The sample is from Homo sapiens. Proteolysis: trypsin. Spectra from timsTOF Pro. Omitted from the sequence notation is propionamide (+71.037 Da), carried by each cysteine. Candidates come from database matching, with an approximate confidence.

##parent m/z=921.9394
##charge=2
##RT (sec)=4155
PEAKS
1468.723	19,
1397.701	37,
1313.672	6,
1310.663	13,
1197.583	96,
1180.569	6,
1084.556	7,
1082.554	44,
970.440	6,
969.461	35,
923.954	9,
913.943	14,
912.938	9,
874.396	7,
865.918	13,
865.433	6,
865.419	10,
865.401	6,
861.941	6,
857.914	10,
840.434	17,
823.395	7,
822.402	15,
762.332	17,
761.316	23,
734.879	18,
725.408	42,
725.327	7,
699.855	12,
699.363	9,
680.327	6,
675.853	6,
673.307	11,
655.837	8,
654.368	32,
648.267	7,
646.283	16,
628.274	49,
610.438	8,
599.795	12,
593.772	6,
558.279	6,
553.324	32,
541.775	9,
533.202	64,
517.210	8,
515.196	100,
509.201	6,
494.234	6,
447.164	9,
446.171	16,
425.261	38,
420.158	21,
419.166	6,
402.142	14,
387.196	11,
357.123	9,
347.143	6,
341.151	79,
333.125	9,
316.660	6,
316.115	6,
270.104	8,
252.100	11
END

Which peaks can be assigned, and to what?
ion	m/z
internal EDA	316.115
internal SCA	333.125
a3	347.143
b3-H2O	357.123
y3	425.261
b4	446.171
b5-H2O	515.196
b5	533.202
y9^2	541.775
y4	553.324
b6-H2O	628.274
b6	646.283
y5	654.368
y11^2	655.837
y12^2	699.363
y6	725.408
y13^2	734.879
b7	761.316
y7-NH3	823.395
y7	840.434
y15^2	865.419
y15^2+i	865.918
b8	874.396
precursor-H2O^2	912.938
y8	969.461
y9	1082.554
y10-NH3	1180.569
y10	1197.583
y11	1310.663
y12	1397.701
y13	1468.723

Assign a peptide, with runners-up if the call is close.
(+42.01)-ASCASIDIEDATQHLR
Chance of being right: 0.99
Other candidates: -

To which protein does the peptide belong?
Enhancer of mRNA-decapping protein 4 (EDC4, Q6P2E9), residues 2 to 17.